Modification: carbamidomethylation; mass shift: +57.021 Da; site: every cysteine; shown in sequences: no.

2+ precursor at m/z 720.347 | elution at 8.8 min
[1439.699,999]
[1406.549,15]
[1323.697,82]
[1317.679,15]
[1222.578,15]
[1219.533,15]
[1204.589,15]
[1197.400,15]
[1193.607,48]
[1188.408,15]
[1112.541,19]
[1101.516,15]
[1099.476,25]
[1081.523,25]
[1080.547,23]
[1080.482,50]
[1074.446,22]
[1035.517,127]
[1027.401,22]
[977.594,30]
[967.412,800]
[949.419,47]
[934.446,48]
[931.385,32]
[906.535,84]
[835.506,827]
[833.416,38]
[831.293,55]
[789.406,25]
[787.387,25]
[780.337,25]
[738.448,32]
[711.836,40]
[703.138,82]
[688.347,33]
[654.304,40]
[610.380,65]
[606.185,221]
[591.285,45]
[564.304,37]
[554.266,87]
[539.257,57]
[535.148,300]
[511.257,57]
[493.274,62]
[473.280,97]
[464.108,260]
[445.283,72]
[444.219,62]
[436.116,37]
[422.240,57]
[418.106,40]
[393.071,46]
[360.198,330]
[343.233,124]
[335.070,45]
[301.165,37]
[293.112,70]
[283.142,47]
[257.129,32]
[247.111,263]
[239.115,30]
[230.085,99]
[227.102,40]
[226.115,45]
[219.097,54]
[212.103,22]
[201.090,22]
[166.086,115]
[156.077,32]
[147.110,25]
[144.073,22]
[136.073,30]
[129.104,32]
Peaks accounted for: 156.077 (y1); 239.115 (y2-18); 247.111 (b2); 257.129 (y2); 283.142 (internal PNA); 360.198 (b3); 445.283 (a4); 473.280 (b4); 539.257 (y5); 688.347 (precursor-64^2); 711.836 (precursor-17^2); 967.412 (y9); 1112.541 (b10)
Match: VM(ox)LLPESDPNATH (confidence 99%)
Matched intensity: 27% | Cleavage: one end was not made by the enzyme

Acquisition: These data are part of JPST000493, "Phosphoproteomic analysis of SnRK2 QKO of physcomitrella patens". Sample details: organism: Physcomitrella patens. Digestion enzyme: trypsin. Acquisition instrument: TripleTOF 5600.